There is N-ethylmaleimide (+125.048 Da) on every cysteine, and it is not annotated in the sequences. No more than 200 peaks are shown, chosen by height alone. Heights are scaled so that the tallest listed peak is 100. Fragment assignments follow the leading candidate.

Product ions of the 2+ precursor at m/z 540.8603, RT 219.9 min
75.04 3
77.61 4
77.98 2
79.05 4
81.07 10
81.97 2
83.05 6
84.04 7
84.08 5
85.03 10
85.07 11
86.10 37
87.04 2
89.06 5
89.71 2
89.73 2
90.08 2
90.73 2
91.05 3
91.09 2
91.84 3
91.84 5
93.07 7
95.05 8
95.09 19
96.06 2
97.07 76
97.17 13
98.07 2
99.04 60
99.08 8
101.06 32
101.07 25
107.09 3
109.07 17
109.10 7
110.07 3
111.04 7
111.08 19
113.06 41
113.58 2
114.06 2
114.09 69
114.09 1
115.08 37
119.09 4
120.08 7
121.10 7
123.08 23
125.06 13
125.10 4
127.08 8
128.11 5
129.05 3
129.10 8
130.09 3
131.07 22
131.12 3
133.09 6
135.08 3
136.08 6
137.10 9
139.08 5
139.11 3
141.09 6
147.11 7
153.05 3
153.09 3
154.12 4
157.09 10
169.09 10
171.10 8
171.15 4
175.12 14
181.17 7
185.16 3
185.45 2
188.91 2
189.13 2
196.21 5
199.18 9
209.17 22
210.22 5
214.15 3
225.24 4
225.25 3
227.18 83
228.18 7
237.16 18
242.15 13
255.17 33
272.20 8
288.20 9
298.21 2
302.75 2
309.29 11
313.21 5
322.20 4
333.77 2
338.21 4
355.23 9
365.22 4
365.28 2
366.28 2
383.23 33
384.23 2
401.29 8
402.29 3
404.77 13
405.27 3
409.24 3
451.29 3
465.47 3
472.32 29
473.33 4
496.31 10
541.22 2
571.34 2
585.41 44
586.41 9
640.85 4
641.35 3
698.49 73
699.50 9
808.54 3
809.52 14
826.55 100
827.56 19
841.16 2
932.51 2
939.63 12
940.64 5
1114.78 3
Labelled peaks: 175.12 is y1 +R | 288.20 is y2 +L | 401.29 is y3 +I | 472.32 is y4 +A | 585.41 is y5 +L | 698.49 is y6 +L | 826.55 is y7 +Q | 939.63 is y8 +L | 255.17 is b2 +(+42.01)-VL | 383.23 is b3 +Q | 496.31 is b4 +L | 809.52 is y7-NH3 | 237.16 is b2-H2O | 365.22 is b3-H2O | 114.09 is a1 | 227.18 is a2 | 355.23 is a3 | 214.15 is int. LQ-CO | 242.15 is int. LQ | 298.21 is int. LLA | 84.04 is imm(Q-NH3) | 86.10 is imm(L/I) | 101.07 is imm(Q) | 228.18 is a2 isotope | 384.23 is b3 isotope | 402.29 is y3 isotope | 473.33 is y4 isotope | 586.41 is y5 isotope | 699.50 is y6 isotope | 827.56 is y7 isotope | 940.64 is y8 isotope
Match: (+42.01)-VLQLLAILR, medium
Measured neutral mass: 1079.706 Da

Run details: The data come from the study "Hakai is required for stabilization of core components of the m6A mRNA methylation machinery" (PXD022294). Sample species: Drosophila melanogaster. Sample details: strain: S2R+; material: cells; genotype: control knockdown (lacZ dsRNA). Digestion: trypsin. Instrument: Q Exactive Plus; fragmentation: HCD.